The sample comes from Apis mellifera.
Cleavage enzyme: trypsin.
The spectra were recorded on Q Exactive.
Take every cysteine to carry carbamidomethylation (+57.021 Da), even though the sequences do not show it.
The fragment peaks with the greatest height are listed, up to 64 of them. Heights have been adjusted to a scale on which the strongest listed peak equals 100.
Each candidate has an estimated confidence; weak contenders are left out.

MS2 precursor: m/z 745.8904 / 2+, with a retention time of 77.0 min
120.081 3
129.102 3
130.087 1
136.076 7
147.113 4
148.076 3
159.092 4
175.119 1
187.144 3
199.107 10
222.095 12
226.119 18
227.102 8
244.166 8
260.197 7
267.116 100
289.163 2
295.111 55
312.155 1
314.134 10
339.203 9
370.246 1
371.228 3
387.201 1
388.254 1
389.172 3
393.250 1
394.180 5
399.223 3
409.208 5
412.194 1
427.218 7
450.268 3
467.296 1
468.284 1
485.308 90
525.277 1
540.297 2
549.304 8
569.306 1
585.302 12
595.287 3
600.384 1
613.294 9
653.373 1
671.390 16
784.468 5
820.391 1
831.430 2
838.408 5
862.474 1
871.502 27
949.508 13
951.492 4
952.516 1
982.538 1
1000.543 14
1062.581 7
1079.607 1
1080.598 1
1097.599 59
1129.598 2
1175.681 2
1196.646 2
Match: MYVPESLWPQIK (confidence 99%)
Modified residues: none | Elemental formula: C71H107N15O18S | Error: +1.6 ppm | Share of listed intensity explained: 82% | Bonds covered: 10 of 11 | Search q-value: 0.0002 | Protein's organism: Apis mellifera | Observed mass: 1489.766 Da
Fragment ions: y1-H2O+ at 129.102; y1-NH3+ at 130.087; imm(Y) at 136.076; y1+ at 147.113; imm(W) at 159.092; int(PE-CO) at 199.107; int(PQ) at 226.119; int(PE) at 227.102; y2+ at 260.197; a2+ at 267.116; b2+ at 295.111; int(PES) at 314.134; int(PQI) at 339.203; y3-H2O+ at 370.246; y3-NH3+ at 371.228; int(SLW) at 387.201; y3+ at 388.254; b3+ at 394.180; int(WPQ) at 412.194; int(PESL) at 427.218; y4-H2O+ at 467.296; y4-NH3+ at 468.284; y4+ at 485.308; y9-H2O++ at 540.297; y9++ at 549.304; int(PESLW) at 613.294; y5+ at 671.390; y6+ at 784.468; b7+ at 820.391; y7+ at 871.502; y8-H2O+ at 982.538; y8+ at 1000.543; y9+ at 1097.599